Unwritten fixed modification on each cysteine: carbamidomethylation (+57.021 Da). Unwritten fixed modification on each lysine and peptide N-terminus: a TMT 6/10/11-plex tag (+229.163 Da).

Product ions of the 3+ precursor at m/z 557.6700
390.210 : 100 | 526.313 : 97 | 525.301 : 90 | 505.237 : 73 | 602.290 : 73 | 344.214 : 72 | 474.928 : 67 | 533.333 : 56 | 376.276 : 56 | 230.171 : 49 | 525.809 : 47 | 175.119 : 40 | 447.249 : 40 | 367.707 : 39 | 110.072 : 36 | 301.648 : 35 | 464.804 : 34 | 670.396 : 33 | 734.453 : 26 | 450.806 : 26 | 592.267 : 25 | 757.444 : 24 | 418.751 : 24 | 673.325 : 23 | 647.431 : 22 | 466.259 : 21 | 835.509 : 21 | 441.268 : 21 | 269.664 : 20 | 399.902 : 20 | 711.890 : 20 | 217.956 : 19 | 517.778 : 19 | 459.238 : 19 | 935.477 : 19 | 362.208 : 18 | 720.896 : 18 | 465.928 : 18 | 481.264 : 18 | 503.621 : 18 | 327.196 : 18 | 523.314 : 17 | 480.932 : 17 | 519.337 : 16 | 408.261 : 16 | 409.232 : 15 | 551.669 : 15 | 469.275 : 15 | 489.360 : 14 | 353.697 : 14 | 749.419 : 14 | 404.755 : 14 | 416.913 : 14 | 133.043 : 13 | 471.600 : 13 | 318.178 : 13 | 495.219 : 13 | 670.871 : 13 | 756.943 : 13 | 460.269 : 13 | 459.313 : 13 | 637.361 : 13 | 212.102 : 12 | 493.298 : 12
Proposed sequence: REHALTSGTIK
How sure: confident, 99%
Precursor error: +0.0 ppm
Bond coverage: 6 of 10
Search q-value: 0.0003
Neutral mass: 1669.988 Da
Residues whose order the peaks leave open: R1-A4, G8-T9
Interpreted peaks:
ion	m/z
y1	376.28
whole tag	230.17
immonium H	110.07
b5²⁺	418.75
y4	647.43
y6	835.51
b4²⁺	362.21
precursor-H2O³⁺	551.67
b6²⁺	469.28
y2	489.36
b4-NH3²⁺	353.70
b3-NH3²⁺	318.18
b6-H2O²⁺	460.27

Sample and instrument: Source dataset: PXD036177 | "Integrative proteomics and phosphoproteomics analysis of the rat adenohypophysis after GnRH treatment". The biological material was derived from Rattus norvegicus. The sample: material: adenohypophysis; multiplexed conditions: negative control and GnRH (gonadorelin) treated. Protein digestion was performed with trypsin. Precursors were fragmented using HCD; instrument: Q Exactive HF.